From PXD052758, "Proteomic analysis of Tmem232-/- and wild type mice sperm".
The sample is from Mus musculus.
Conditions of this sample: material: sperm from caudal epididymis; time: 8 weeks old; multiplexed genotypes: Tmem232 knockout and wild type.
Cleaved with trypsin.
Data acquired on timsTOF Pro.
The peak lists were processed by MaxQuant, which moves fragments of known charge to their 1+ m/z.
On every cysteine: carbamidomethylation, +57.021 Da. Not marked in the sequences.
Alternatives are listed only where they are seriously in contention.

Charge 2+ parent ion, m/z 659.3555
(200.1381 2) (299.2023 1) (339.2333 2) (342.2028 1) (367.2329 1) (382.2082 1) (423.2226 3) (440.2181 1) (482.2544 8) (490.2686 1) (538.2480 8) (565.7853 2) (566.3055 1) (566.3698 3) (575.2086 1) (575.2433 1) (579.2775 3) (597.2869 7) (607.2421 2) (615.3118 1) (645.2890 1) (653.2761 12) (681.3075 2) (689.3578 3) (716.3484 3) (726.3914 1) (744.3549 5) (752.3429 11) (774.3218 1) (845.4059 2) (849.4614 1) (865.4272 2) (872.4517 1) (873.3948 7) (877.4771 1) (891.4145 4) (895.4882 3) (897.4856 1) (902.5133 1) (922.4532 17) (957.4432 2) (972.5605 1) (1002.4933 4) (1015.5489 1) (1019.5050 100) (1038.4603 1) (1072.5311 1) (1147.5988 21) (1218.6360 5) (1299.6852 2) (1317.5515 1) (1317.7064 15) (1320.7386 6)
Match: VAKPGLVDDFEK (secure, 99%)
Molecular formula: C60H96N14O19 | Bond coverage: 9 of 11 | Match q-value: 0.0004 | Termini: one end was not made by the enzyme | Order not fixed by the main ion series: F10-K12
Matched peaks:
(200.1381 2) [int. AK] (299.2023 1) [b3] (339.2333 2) [unassigned] (342.2028 1) [unassigned] (367.2329 1) [int. PGLV] (382.2082 1) [unassigned] (423.2226 3) [y3] (440.2181 1) [unassigned] (482.2544 8) [unassigned] (490.2686 1) [unassigned] (538.2480 8) [y4] (565.7853 2) [y10-NH3^2+] (566.3055 1) [unassigned] (566.3698 3) [b6] (575.2086 1) [unassigned] (575.2433 1) [unassigned] (579.2775 3) [unassigned] (597.2869 7) [int. PGLVDD] (607.2421 2) [unassigned] (615.3118 1) [unassigned] (645.2890 1) [unassigned] (653.2761 12) [y5] (681.3075 2) [unassigned] (689.3578 3) [unassigned] (716.3484 3) [unassigned] (726.3914 1) [unassigned] (744.3549 5) [unassigned] (752.3429 11) [y6] (774.3218 1) [unassigned] (845.4059 2) [unassigned] (849.4614 1) [unassigned] (865.4272 2) [y7] (872.4517 1) [unassigned] (873.3948 7) [unassigned] (877.4771 1) [b9-H2O] (891.4145 4) [unassigned] (895.4882 3) [b9] (897.4856 1) [unassigned] (902.5133 1) [unassigned] (922.4532 17) [y8] (957.4432 2) [unassigned] (972.5605 1) [unassigned] (1002.4933 4) [unassigned] (1015.5489 1) [unassigned] (1019.5050 100) [y9] (1038.4603 1) [unassigned] (1072.5311 1) [unassigned] (1147.5988 21) [y10] (1218.6360 5) [y11] (1299.6852 2) [unassigned] (1317.5515 1) [unassigned] (1317.7064 15) [precursor] (1320.7386 6) [unassigned]